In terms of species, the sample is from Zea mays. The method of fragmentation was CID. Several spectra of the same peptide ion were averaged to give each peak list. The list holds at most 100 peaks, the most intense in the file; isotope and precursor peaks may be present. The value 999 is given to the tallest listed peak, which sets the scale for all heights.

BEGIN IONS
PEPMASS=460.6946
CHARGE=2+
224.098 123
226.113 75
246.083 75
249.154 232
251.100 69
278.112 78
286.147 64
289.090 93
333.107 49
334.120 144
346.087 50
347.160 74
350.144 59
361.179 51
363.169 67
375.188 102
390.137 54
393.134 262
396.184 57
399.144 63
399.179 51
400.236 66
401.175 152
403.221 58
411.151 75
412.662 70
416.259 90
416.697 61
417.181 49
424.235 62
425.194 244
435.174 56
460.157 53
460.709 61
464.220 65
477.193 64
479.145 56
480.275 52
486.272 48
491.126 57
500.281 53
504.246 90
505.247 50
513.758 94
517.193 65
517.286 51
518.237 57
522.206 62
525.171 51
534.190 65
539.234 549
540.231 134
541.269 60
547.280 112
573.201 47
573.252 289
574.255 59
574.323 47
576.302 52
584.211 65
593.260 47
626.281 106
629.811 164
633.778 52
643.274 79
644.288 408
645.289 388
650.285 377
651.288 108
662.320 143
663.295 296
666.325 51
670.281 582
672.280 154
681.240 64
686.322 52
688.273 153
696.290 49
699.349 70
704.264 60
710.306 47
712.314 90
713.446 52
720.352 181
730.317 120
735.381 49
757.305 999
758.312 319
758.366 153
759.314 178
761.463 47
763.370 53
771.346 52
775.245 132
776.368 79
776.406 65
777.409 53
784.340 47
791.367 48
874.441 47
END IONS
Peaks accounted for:
425.19	y_3
539.23	y_4
670.28	y_5
757.31	y_6
251.10	b_2
522.21	y_4-NH3
479.15	b_4-NH3
393.13	internal NYD
540.23	y_4 isotope
758.31	y_6 isotope
759.31	y_6 2nd isotope
Candidate peptides:
  YSMNYDK: 98%
Calculated monoisotopic mass: 919.3746 Da; Intensity explained: 30%; Bonds covered: 4 of 6